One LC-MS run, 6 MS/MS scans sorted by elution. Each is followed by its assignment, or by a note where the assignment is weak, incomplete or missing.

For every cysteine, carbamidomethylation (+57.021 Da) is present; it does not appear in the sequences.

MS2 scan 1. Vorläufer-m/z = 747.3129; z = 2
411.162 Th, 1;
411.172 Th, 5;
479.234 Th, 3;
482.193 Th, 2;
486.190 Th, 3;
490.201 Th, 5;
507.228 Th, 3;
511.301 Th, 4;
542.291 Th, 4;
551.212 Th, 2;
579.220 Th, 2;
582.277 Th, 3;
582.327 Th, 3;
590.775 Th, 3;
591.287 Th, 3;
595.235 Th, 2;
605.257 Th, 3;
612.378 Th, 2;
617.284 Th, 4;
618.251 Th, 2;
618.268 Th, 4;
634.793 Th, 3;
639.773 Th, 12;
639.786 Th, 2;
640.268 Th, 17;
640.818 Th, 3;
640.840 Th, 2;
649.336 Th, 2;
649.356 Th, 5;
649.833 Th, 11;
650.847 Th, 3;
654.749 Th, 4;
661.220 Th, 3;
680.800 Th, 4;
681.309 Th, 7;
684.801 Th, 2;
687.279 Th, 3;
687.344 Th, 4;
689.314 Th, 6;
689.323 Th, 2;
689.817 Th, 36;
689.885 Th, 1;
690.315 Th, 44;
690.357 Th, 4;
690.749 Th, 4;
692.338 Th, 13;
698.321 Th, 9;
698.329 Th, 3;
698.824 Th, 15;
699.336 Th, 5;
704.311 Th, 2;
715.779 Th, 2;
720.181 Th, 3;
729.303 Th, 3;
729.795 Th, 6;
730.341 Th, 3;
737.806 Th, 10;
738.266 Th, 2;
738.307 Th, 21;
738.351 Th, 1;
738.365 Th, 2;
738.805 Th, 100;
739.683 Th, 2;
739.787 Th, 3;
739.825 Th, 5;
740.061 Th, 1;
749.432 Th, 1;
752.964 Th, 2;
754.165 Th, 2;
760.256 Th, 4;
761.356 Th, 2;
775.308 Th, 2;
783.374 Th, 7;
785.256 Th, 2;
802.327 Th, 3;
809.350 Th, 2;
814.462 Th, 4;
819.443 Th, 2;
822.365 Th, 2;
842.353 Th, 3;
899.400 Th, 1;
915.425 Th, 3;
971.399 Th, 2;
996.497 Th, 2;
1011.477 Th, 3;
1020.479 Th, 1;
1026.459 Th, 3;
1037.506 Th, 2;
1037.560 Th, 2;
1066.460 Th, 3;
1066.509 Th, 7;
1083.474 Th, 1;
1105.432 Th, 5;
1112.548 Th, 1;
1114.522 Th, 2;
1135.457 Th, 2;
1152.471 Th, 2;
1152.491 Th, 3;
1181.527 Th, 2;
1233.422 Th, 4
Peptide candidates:
- QSPGHQS[+79.9663]PLAS[+79.9663]PK	99%
Protein's organism: Homo sapiens; Observed mass: 1492.611 Da; Order not fixed by the main ion series: Q1-S2, P3-H5, Q6-S7, P8-L9, S11-K13
Identified fragments:
y3: 411.162
a5: 479.234
y4: 482.193
b5-NH3: 490.201
b5: 507.228
y11-H3PO4++: 590.775
b6-H2O: 617.284
b6-NH3: 618.268
y11++: 639.773
y6: 692.338
parent-H3PO4++: 698.321
parent-H3PO4++ isotope: 698.824
b7-H3PO4: 704.311
parent-H2O++: 738.307
parent-NH3++: 738.805
y7-H3PO4: 761.356
b7-NH3: 785.256
y9-H3PO4: 1026.459
b10: 1083.474
b11-H3PO4: 1152.491
b11-NH3: 1233.422

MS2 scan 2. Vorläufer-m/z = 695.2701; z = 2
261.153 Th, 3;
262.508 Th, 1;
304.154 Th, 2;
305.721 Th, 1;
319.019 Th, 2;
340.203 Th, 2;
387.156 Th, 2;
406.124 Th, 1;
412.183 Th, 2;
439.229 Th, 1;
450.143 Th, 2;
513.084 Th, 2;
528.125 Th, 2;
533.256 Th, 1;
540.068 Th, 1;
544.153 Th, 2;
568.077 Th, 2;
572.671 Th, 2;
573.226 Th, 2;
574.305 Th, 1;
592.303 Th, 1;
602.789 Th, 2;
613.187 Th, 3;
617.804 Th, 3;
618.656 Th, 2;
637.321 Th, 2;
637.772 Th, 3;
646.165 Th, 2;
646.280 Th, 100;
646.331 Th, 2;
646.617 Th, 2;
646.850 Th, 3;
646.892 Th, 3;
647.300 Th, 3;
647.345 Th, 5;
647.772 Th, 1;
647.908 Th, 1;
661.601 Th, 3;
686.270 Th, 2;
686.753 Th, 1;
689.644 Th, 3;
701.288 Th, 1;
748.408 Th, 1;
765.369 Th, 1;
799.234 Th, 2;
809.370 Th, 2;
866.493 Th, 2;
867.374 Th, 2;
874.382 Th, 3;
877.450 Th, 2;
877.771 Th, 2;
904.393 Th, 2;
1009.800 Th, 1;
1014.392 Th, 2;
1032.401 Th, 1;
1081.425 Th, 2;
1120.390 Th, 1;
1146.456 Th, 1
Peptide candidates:
- DS[+79.9663]DDERPSFGGK	90%
Protein's organism: Homo sapiens; Observed mass: 1388.526 Da; Order not fixed by the main ion series: D1-D4, P7-F9, G10-K12
Identified fragments:
y3: 261.153
y8++: 439.229
b4: 513.084
b5-H3PO4: 544.153
b11-H3PO4++: 573.226
y6: 592.303
parent-H3PO4++: 646.280
parent-H2O++: 686.270
parent-NH3++: 686.753
y7: 748.408
y8: 877.450

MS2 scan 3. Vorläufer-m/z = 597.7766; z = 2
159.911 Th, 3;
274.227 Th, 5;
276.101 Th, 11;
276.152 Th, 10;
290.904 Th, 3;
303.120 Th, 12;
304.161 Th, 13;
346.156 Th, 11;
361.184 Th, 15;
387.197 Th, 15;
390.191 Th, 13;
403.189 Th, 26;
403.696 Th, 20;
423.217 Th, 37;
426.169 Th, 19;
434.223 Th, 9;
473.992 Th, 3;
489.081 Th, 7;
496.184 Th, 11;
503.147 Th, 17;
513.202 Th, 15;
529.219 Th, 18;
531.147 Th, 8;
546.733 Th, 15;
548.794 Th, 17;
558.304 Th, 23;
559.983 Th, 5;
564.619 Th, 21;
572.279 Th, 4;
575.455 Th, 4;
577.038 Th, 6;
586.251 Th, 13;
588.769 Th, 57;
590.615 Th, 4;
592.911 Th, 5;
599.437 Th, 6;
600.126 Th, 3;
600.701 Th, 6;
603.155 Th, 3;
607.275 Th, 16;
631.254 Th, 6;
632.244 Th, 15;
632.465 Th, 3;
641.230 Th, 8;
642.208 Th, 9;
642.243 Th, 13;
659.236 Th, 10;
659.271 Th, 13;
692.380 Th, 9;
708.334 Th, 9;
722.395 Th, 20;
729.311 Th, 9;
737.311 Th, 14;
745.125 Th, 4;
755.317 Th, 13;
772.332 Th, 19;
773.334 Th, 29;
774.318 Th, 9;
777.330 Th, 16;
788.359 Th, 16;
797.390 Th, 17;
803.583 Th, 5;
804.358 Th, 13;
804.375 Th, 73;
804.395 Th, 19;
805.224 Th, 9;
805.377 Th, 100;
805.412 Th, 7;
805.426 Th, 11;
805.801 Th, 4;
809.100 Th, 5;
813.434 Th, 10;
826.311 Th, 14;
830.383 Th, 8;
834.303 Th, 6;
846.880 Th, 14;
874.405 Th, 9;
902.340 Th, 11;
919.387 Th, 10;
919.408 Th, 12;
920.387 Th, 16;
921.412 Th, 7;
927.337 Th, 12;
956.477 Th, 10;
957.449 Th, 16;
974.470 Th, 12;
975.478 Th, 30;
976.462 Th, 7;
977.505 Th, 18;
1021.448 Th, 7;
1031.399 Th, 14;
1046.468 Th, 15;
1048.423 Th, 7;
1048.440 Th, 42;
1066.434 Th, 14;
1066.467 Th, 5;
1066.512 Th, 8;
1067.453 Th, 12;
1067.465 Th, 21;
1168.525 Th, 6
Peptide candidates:
- KTY[+79.9663]GEIFEK	95%
Protein's organism: Homo sapiens; Observed mass: 1193.539 Da; Order not fixed by the main ion series: T2-E5
Identified fragments:
y2: 276.152
y3: 423.217
parent-H2O++: 588.769
b5-H2O: 641.230
b5-NH3: 642.208
b5: 659.236
b7: 919.387
b8-NH3: 1031.399
b8: 1048.440
y8: 1066.434

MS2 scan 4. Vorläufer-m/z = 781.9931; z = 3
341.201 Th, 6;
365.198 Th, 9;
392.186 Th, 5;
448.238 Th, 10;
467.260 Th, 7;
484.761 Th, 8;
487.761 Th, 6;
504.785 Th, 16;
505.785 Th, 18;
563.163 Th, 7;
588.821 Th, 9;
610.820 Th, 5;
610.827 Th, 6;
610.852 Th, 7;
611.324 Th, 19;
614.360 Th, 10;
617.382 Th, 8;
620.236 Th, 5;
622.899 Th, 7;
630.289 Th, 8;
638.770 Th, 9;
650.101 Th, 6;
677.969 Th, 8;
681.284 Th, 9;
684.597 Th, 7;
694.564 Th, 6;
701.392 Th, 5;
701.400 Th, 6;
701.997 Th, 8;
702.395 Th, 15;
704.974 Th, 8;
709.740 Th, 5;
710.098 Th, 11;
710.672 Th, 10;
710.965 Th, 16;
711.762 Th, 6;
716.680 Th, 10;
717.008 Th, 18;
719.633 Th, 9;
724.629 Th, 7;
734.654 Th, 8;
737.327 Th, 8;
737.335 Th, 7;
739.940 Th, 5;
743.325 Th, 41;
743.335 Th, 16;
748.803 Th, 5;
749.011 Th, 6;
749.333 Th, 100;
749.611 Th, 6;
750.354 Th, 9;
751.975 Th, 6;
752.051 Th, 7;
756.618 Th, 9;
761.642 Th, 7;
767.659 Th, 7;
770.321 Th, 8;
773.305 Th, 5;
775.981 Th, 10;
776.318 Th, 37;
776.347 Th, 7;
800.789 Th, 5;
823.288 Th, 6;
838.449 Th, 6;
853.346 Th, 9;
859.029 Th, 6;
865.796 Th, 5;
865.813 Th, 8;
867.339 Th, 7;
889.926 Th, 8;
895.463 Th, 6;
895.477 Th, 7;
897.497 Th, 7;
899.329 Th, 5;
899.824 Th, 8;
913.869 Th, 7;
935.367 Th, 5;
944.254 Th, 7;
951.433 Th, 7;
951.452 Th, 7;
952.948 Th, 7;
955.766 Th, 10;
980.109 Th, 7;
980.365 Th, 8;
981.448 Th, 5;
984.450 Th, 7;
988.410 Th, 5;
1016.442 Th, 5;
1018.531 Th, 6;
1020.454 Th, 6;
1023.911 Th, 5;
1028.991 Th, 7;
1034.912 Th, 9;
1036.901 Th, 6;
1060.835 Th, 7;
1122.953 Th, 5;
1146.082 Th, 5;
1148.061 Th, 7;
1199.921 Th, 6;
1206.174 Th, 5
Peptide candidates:
- TNS[+79.9663]SDSERS[+79.9663]PDLGHSTQIPR	20%
- TNSS[+79.9663]DSERS[+79.9663]PDLGHSTQIPR	20%
- T[+79.9663]NSSDSERS[+79.9663]PDLGHSTQIPR	15%
- TNSSDS[+79.9663]ERS[+79.9663]PDLGHSTQIPR	10%
Observed mass: 2342.957 Da
Identified fragments, assuming the first:
y8++: 448.238
y9++: 504.785
y11++: 610.820
y5: 614.360
y6: 701.392
parent-H3PO4+++: 749.333
b14-H3PO4++: 773.305
parent-H2O+++: 775.981
parent-NH3+++: 776.318
y7: 838.449
b15++: 865.813
b16-H3PO4++: 867.339
y8: 895.477
b17++: 980.365
y17++: 981.448
b18++: 1036.901

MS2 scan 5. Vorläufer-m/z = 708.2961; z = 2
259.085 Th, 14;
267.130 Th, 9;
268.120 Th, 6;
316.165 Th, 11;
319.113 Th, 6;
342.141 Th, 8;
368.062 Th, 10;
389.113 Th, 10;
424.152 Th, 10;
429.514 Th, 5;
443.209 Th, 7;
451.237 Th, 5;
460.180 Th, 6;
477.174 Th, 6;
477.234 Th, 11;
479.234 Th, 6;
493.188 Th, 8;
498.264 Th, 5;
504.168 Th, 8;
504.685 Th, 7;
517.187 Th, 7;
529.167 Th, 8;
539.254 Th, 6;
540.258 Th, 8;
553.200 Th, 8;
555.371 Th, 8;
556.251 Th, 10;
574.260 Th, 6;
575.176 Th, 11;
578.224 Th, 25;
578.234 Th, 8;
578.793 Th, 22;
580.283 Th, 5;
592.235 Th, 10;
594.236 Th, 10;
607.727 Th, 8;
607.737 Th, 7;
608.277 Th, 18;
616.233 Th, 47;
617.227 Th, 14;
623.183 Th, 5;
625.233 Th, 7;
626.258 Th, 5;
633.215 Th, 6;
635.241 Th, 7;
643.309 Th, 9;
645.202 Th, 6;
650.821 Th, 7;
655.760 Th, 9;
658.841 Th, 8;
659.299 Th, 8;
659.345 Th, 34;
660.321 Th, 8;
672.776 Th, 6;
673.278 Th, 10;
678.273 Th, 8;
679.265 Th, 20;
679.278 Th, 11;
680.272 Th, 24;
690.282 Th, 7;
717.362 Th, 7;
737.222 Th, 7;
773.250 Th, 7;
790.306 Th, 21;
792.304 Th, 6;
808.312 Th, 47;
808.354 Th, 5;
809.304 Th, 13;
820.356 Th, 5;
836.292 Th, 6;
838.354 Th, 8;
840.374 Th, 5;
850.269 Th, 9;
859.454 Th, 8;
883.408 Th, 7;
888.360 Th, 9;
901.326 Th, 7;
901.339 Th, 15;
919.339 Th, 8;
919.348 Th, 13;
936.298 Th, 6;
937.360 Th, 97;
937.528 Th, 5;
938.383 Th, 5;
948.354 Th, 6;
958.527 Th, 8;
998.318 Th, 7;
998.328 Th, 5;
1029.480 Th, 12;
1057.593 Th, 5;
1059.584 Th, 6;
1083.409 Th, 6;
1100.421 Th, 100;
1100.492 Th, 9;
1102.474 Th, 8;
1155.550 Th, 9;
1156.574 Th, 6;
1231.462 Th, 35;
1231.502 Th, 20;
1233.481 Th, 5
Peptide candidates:
- AIMYEETTY[+79.9663]SK	99%
Protein's organism: Homo sapiens; Observed mass: 1414.578 Da; Order not fixed by the main ion series: Y9-K11
Identified fragments:
b3: 316.165
int(MYE): 424.152
a4: 451.237
y7-H2O++: 460.180
y3: 477.174
b4: 479.234
int(MYEE): 553.200
int(ETTY[+79.9663]): 575.176
y4: 578.224
a5: 580.283
y9-NH3++: 607.727
b5: 608.277
y9++: 616.233
parent-H3PO4++: 659.299
y10++: 672.776
y10++ isotope: 673.278
y5: 679.265
y6-H2O: 790.306
y6: 808.312
b7-H2O: 820.356
b7: 838.354
y7-H2O: 919.348
y7: 937.360
y8: 1100.421
y9: 1231.462

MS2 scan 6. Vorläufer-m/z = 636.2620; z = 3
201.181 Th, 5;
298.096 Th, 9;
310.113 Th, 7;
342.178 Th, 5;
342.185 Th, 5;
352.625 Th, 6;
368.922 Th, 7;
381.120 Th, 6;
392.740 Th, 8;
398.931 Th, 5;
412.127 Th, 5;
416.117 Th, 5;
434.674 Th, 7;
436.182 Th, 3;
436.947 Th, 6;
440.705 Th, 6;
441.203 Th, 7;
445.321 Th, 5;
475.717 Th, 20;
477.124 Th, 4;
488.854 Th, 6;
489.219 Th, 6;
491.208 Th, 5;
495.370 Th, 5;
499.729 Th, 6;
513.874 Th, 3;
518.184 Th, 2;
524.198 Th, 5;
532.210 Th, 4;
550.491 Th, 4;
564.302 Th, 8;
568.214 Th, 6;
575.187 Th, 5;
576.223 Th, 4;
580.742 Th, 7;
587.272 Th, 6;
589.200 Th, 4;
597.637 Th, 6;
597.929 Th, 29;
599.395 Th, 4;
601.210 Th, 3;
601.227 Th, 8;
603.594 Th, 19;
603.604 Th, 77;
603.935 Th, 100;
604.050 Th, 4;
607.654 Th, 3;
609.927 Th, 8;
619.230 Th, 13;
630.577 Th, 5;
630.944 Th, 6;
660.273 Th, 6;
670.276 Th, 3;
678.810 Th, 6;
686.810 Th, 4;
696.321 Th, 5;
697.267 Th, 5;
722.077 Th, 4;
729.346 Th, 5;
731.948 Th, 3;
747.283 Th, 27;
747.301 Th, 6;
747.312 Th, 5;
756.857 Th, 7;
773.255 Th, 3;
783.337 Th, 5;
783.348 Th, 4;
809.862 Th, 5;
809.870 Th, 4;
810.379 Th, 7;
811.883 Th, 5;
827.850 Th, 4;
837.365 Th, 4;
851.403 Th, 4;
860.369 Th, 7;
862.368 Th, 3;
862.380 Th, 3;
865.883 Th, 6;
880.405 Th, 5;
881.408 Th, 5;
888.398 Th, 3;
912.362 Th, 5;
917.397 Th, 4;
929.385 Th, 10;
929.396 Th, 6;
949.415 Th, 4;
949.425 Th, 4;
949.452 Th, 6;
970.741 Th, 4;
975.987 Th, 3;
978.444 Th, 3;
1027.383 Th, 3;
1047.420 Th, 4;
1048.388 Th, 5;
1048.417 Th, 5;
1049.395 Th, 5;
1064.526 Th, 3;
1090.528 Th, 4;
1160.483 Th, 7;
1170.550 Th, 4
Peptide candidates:
- HCGYTQLS[+79.9663]PFSEDSAK	99%
Protein's organism: Homo sapiens; Observed mass: 1905.764 Da; Order not fixed by the main ion series: H1-C2, G3-Y4, F10-K16
Identified fragments:
b2: 298.096
b5++: 310.113
int(CGY): 381.120
int(S[+79.9663]PF): 412.127
y8++: 440.705
y8++ isotope: 441.203
b4: 518.184
y9++: 524.198
y10++: 580.742
b10-H3PO4++: 587.272
b5-H2O: 601.227
parent-H3PO4+++: 603.604
parent-H3PO4+++ isotope: 603.935
b5: 619.230
parent-NH3+++: 630.577
b6: 747.283
y7: 783.348
b7: 860.369
y8-H2O: 862.380
y8: 880.405
y8 isotope: 881.408
b8-H3PO4: 929.396
y9-H3PO4: 949.425
b8: 1027.383
y9: 1047.420
y9 isotope: 1048.417
y10: 1160.483

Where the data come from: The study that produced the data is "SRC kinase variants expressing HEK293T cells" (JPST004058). Source species: Homo sapiens. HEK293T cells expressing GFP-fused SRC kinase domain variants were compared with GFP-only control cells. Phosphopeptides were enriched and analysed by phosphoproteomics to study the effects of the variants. Experimental condition: strain: HEK293T; material: cell lysate; extract: TiO2 phosphopeptide enrichment. Cleaved with trypsin.